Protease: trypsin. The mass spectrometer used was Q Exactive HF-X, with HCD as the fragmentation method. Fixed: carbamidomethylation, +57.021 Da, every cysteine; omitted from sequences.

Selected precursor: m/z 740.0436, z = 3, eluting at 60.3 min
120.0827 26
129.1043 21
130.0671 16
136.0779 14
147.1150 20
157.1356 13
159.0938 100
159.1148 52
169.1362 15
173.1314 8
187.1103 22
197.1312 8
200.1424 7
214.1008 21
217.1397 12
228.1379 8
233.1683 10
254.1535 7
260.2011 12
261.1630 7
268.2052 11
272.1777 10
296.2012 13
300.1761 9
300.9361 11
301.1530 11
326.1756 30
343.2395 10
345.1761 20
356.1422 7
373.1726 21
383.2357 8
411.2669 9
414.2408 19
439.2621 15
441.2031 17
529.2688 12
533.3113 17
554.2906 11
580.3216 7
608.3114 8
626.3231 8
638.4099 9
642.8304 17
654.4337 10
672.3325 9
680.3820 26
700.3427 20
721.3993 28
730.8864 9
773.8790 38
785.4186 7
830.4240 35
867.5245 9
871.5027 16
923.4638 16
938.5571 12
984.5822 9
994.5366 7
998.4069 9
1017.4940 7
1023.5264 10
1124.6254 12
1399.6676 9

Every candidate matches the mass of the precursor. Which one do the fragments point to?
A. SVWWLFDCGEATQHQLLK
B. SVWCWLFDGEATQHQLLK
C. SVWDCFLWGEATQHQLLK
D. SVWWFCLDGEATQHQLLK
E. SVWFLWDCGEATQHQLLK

Final answer: A, SVWWLFDCGEATQHQLLK. b and y ions with a match: 12 for A, 7 for B, 7 for C, 8 for D and 10 for E.

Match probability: 0.99
Fragment annotation:
ion	m/z
immonium F	120.0827
y1-H2O	129.1043
y1	147.1150
immonium W	159.0938
a2	159.1148
b2	187.1103
int LF-CO	233.1683
y2	260.2011
int LF	261.1630
int WL-CO	272.1777
int WL	300.1761
int ATQ	301.1530
int WW-CO	345.1761
int WW	373.1726
y5	638.4099
y11^2	642.8304
y12^2	700.3427
y13^2	773.8790
y14^2	830.4240
y7	867.5245
y15^2	923.4638
y8	938.5571
y10	1124.6254
y12	1399.6676